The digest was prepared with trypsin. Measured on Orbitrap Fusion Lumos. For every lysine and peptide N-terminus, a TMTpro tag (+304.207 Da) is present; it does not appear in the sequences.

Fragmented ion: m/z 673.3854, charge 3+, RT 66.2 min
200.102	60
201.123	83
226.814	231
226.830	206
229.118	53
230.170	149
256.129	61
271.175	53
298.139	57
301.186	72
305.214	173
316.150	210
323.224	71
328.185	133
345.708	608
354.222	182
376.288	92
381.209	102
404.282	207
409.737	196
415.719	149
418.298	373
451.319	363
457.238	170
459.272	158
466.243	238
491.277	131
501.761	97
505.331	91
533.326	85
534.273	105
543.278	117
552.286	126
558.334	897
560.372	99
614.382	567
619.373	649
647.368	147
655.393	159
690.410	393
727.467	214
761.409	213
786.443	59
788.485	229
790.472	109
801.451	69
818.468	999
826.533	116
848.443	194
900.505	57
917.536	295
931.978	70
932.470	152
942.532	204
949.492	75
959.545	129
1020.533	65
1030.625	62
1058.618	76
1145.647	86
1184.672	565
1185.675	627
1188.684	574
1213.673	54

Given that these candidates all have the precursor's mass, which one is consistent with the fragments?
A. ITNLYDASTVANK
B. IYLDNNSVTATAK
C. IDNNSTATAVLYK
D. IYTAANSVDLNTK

C; IDNNSTATAVLYK. Series b and y, matched ions: 2 for A, 2 for B, 11 for C and 2 for D.

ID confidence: very high
Annotated peaks:
305.214,cleaved tag
418.298,b1
451.319,y1
505.331,a2
533.326,b2
614.382,y2
619.373,a3
647.368,b3
727.467,y3
761.409,b4
826.533,y4
848.443,b5
932.470,b6-17
949.492,b6
1020.533,b7
Probably mixed in: VGVLDGNVIR (2+), giving y5 558.334, b3 560.372, y7 786.443, b5 788.485, y9 942.532, b7 959.545, b8 1058.618